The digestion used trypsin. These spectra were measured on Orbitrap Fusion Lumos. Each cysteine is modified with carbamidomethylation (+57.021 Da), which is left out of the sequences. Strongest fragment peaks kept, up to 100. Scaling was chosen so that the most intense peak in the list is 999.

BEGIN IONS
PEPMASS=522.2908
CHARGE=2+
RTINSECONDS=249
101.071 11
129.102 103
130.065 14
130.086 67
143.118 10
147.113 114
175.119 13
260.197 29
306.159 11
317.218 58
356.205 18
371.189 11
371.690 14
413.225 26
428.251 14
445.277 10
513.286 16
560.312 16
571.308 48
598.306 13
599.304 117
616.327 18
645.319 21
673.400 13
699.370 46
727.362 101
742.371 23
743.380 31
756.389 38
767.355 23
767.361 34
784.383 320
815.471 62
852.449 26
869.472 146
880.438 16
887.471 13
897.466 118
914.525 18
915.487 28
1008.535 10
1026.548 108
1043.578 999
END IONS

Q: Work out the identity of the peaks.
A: 147.113 [y1], 260.197 [y2], 317.218 [y3], 445.277 [y4], 887.471 [y8], 356.205 [b3], 413.225 [b4], 599.304 [b5], 727.362 [b6], 784.383 [b7], 897.466 [b8], 129.102 [y1-H2O], 130.086 [y1-NH3], 428.251 [y4-NH3], 767.361 [b7-NH3], 880.438 [b8-NH3], 571.308 [a5], 699.370 [a6], 756.389 [a7], 869.472 [a8], 513.286 [precursor-H2O²⁺], 1043.578 [precursor], 101.071 [imm(Q)]

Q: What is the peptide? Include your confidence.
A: RAQGWQGLK [near certain]

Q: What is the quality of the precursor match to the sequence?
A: Computed m/z 522.2909, giving -0.2 ppm error.

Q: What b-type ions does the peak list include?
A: b3, b4, b5, b6, b7 and b8.